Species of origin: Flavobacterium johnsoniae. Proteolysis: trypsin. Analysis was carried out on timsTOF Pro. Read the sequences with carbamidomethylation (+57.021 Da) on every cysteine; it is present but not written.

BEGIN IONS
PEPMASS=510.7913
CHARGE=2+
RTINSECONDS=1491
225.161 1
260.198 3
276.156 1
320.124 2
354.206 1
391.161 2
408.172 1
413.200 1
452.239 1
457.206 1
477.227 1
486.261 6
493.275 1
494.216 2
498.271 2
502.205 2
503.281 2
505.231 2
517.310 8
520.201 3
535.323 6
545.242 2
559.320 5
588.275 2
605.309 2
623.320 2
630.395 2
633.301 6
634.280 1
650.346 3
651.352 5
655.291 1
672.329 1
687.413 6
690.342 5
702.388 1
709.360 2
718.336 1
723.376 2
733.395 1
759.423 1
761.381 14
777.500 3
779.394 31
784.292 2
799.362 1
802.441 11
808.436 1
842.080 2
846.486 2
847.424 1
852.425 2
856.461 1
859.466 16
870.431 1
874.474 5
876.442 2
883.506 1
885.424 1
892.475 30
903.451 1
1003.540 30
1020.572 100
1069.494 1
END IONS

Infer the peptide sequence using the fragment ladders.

Charge 2+ and m/z 510.7913 put the neutral mass of the precursor at 1019.568 Da.

y series from the C-terminal end, starting value H2O + H+ (19.018):
y2 260.198: +241.180 = a gap consistent with K + L/I
y ion 535.323: +275.125 = a gap consistent with F + Q, or K + M(+15.99)
y ion 650.346: +115.023 = D
y ion 779.394: +129.048 = E
y ion 892.475: +113.081 = L/I
Delta mass, final y ion to intact peptide (MH+): 128.10 = K

Starting from a proton (1.007), the b series reads from the N-terminus:
b ion 486.261: +485.254 = a stretch that the mass alone does not identify
b ion 690.342: +204.081 = a gap consistent with F + G
b ion 761.381: +71.039 = A
b ion 874.474: +113.093 = L/I
Between the last b ion and the whole peptide (MH+ - H2O): 128.09 = K

Result: KLED{204.081}ALK, incomplete where a mass is shown. Read L as L or I.

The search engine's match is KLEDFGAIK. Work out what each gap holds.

Gap 204.081 -> FG (204.090)
Peptide mass: 1019.565 Da (calculated).

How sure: firm, 99%
Fragment annotation:
mz,ion
225.16,b2-NH3
260.20,y2
320.12,internal DFG
354.21,b3-NH3
391.16,internal DFGA
486.26,b4
505.23,internal LEDF
535.32,y5
650.35,y6
672.33,b6-H2O
690.34,b6
761.38,b7
779.39,y7
856.46,b8-H2O
874.47,b8
892.48,y8
1020.57,precursor